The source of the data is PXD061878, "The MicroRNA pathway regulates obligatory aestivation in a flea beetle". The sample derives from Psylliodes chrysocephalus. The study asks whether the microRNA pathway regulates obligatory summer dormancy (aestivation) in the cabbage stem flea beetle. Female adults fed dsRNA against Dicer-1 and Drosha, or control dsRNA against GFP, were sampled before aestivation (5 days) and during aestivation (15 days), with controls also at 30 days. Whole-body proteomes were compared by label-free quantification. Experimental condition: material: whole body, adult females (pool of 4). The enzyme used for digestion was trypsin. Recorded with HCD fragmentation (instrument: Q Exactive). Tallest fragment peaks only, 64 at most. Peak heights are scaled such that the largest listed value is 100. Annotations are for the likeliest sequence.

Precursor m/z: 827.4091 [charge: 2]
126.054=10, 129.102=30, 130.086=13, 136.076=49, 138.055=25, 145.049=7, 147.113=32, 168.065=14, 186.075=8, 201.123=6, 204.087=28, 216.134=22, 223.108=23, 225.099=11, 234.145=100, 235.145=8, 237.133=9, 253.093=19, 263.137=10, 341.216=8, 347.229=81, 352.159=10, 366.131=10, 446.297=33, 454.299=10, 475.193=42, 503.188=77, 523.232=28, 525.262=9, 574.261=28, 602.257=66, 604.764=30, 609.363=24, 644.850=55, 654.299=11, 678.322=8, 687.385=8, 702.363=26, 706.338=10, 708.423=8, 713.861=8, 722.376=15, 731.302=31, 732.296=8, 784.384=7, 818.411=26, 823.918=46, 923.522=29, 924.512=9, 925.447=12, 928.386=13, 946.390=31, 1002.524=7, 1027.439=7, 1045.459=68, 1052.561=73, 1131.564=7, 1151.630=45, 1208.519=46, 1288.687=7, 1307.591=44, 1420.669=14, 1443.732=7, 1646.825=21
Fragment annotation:
234.145 y2
347.229 y3
503.188 b4
1052.561 y9
1045.459 b9
602.257 b5
644.850 y11++
136.076 immonium Y
1208.519 b10
1151.630 y10
1307.591 b11
475.193 a4
446.297 y4
147.113 y1
946.390 b8
731.302 b6
604.764 b10++
129.102 y1-H2O
923.522 y8
523.232 b9++
574.261 a5
702.363 y12++
818.411 p-H2O++
609.363 y5
223.108 a2
216.134 y2-H2O
253.093 int DH
1420.669 b12
928.386 b8-H2O
130.086 y1-NH3
654.299 b11++
225.099 int DH-CO
263.137 int VY
366.131 b3
352.159 int DHV
237.133 int HV
708.423 y6
235.145 int VY-CO
1027.439 b9-H2O
1288.687 y11
201.123 int LS
First choice: SYDHVESQVYVLSK
Confidence: almost certain, 99%
PTMs: none
Theoretical neutral mass: 1652.8046 Da
Error: -0.6 ppm
Share of listed intensity explained: 82%
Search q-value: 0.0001
Neutral mass: 1652.804 Da